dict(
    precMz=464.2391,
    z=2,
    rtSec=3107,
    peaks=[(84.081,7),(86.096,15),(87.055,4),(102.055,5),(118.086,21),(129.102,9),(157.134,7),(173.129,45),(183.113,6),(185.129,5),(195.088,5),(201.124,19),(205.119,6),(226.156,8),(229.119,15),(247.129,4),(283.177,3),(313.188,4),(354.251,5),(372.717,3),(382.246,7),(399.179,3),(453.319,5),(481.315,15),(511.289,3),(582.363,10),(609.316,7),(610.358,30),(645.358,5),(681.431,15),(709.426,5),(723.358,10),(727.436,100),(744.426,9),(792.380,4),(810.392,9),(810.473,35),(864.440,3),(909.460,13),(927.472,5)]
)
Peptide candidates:
- GHFGPINSV | 99%
Formula: C42H62N12O12; Share of listed intensity explained: 19%; Backbone bonds with an ion: 5 of 8; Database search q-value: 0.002; From protein: Eukaryotic translation initiation factor 3 subunit I (EIF3I, Q13347); Protein positions: 283-291; Measured neutral mass: 926.464 Da; Stretches of unproven order: G1-H2, F3-G4, P5-I6
Peak annotations: 118.086 [y1]; 205.119 [y2]; 195.088 [b2]; 399.179 [b4]; 609.316 [b6]; 723.358 [b7]; 810.392 [b8]; 511.289 [y5-H2O]; 792.380 [b8-H2O]; 927.472 [precursor]; 86.096 [imm. L/I]; 87.055 [imm. N]

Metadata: The sample was prepared from Homo sapiens. Recorded for this sample: run type: fraction series; strain: SK-N-MC expressing HLA-A*02:01; material: cells; health: Ewing sarcoma; treatment: untreated; extract: HLA class I peptides (bb7.2 immunoprecipitation); fraction: 9. The samples were not digested with a protease. Instrument | Orbitrap Fusion.